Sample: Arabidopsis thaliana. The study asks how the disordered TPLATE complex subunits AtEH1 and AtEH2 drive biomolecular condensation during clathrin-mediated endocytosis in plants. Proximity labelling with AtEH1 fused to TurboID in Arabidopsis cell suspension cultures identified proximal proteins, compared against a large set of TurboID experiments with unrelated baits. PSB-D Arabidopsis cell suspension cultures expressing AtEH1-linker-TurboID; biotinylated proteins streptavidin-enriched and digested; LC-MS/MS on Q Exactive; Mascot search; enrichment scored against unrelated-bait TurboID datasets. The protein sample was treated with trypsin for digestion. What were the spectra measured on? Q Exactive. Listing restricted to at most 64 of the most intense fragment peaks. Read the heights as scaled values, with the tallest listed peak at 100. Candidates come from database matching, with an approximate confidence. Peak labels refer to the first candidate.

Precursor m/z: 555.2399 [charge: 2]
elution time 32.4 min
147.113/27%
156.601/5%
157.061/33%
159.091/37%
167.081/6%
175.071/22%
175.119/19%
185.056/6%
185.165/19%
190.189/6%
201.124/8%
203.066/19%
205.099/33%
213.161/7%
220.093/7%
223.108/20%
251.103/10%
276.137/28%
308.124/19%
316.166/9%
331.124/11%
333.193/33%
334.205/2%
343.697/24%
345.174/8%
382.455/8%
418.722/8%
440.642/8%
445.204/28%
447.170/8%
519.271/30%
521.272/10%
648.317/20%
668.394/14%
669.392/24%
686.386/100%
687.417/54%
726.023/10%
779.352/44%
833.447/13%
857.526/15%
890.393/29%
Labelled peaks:
m/z 147.113: y1 +K
m/z 333.193: y2 +W
m/z 519.271: y3 +W
m/z 648.317: y4 +E
m/z 779.352: y5 +M
m/z 203.066: b2 +SD
m/z 331.124: b3 +Q
m/z 316.166: y2-NH3
m/z 890.393: y6-NH3
m/z 445.204: y6-H2O++
m/z 185.056: b2-H2O
m/z 175.071: a2
m/z 447.170: internal MEW
m/z 159.091: imm. W
Proposed peptide: SDQMEWWK
Probability: 0.99
Theoretical neutral mass: 1108.4648 Da; Precursor error: +0.4 ppm; Intensity explained: 38%; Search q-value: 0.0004; Measured neutral mass: 1108.465 Da; Residues the ladder does not order: S1-D2